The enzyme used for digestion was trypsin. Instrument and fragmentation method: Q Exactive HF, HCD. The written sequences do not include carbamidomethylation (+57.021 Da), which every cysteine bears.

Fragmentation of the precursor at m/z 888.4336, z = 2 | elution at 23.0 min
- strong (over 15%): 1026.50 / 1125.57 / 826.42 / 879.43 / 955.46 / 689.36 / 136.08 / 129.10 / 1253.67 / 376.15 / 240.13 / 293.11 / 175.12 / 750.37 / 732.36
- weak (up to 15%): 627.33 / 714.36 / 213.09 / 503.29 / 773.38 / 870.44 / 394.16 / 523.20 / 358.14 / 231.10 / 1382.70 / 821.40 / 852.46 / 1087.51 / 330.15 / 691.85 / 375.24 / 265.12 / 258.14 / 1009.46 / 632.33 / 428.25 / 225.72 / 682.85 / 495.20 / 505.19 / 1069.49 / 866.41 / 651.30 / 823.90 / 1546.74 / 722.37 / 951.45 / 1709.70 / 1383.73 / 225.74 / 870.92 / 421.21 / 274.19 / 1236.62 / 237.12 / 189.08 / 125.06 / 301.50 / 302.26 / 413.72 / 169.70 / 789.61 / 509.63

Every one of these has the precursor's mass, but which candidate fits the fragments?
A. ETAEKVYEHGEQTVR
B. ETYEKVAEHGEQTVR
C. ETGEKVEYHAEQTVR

Which one? B, ETYEKVAEHGEQTVR.

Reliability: 99%
Fragment matches:
- 175.12: y1
- 274.19: y2
- 375.24: y3
- 503.29: y4
- 632.33: y5
- 689.36: y6
- 826.42: y7
- 413.72: y7(2+)
- 955.46: y8
- 1026.50: y9
- 1125.57: y10
- 1253.67: y11
- 627.33: y11(2+)
- 1382.70: y12
- 691.85: y12(2+)
- 773.38: y13(2+)
- 823.90: y14(2+)
- 231.10: b2
- 394.16: b3
- 523.20: b4
- 651.30: b5
- 750.37: b6
- 821.40: b7
- 1087.51: b9
- 1009.46: y9-17
- 1236.62: y11-17
- 682.85: y12-18(2+)
- 213.09: b2-18
- 376.15: b3-18
- 505.19: b4-18
- 732.36: b6-18
- 1069.49: b9-18
- 722.37: a6
- 879.43: parent-18(2+)
- 237.12: internal TY-28
- 240.13: internal EK-18
- 258.14: internal EK
- 265.12: internal TY
- 293.11: internal YE
- 421.21: internal YEK
- 428.25: internal EKVA
- 136.08: imm Y